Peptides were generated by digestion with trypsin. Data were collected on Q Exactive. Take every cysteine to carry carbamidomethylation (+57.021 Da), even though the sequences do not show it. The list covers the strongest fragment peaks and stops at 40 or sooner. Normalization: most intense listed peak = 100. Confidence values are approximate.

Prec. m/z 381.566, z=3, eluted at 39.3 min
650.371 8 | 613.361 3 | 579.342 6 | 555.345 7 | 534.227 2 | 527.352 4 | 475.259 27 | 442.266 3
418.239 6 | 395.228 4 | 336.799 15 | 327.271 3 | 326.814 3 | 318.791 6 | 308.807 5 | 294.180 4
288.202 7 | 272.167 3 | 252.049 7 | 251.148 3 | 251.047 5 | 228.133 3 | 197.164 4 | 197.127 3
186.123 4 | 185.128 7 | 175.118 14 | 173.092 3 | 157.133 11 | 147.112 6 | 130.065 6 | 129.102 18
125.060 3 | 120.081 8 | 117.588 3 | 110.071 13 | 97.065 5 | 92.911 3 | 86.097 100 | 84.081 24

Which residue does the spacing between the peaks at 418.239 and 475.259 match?
The spacing of 57.020 matches glycine (G), whose residue mass is 57.021.

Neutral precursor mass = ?
From (m/z − 1.00728) × 3 we get 1141.676 Da.

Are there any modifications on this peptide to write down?
Negative.

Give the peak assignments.
175.118 is y1 +R; 418.239 is y4 +GSV; 475.259 is y5 +G; 442.266 is b4; 555.345 is b5 +L; 527.352 is a5; 157.133 is internal LA-CO; 185.128 is internal LA; 228.133 is internal LGG; 84.081 is imm(K-NH3); 86.097 is imm(L/I)

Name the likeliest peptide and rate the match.
KLAELLGGSVR (confidence 99%)

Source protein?
histidine kinase (NITMOv2_2683, A0A0K2GDR0), residues 421 to 431.

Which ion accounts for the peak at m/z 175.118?
The signal at m/z 175.118 corresponds to y1, namely the last residue (R), charge 1+.